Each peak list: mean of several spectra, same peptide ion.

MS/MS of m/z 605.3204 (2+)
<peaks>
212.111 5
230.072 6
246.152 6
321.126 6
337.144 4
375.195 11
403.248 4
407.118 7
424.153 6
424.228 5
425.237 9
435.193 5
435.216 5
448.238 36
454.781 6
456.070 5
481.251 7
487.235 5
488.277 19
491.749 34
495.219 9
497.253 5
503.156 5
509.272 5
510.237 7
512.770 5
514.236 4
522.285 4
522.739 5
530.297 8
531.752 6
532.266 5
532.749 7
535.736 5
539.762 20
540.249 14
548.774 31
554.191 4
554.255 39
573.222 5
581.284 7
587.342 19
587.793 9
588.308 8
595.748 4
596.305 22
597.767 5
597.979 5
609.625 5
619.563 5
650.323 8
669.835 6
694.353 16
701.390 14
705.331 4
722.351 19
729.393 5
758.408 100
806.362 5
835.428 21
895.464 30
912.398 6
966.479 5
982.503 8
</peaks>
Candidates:
- LNSHGNVIEAR | very high
Mods: none | Molecular formula: C50H84N18O17 | Theoretical neutral mass: 1208.6262 Da | Bond coverage: 9 of 10 | Residues whose order the peaks leave open: A10-R11
Annotated peaks: 246.152 = y2; 375.195 = y3; 435.193 = b4-NH3; 448.238 = y8++; 488.277 = y4; 491.749 = y9++; 539.762 = y10-H2O++; 540.249 = y10-NH3++; 548.774 = y10++; 587.342 = y5; 596.305 = prec-H2O++; 694.353 = a7; 701.390 = y6; 705.331 = b7-NH3; 722.351 = b7; 758.408 = y7; 835.428 = b8; 895.464 = y8; 982.503 = y9

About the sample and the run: Organism: Zea mays. Fragmentation | CID.